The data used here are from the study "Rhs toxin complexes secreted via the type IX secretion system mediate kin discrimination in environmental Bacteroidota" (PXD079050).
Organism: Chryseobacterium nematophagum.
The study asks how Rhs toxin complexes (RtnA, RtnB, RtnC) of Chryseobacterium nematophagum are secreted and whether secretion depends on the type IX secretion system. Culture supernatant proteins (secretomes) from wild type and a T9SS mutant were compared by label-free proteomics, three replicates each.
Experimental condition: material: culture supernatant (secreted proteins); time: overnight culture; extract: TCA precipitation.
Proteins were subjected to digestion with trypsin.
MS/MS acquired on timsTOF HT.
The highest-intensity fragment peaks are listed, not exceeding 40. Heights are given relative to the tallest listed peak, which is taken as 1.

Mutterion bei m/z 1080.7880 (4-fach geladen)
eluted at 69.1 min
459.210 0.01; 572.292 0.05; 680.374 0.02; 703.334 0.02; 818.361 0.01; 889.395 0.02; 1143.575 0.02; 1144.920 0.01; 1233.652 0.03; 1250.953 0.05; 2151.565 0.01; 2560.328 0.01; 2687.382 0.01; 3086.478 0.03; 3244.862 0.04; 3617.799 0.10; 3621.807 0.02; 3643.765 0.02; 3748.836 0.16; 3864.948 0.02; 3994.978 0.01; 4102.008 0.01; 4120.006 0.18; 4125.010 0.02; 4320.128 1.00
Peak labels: 459.210 -> b4, 572.292 -> b5, 680.374 -> y6, 703.334 -> b6, 818.361 -> b7, 889.395 -> b8, 1233.652 -> y11, 2560.328 -> y22, 3617.799 -> y31, 3748.836 -> y32, 4102.008 -> y35-H2O, 4120.006 -> y35, 4320.128 -> precursor
Matches:
#1 TVEELMDAVDTWIEQPVRDQDKPFLMPIEDVFSITGR 90%
Molecular formula: C192H299N47O62S2 | Calculated monoisotopic mass: 4319.1130 Da | Intensity explained: 86% | Cleavages seen: 9 of 36 | Neutral mass: 4319.123 Da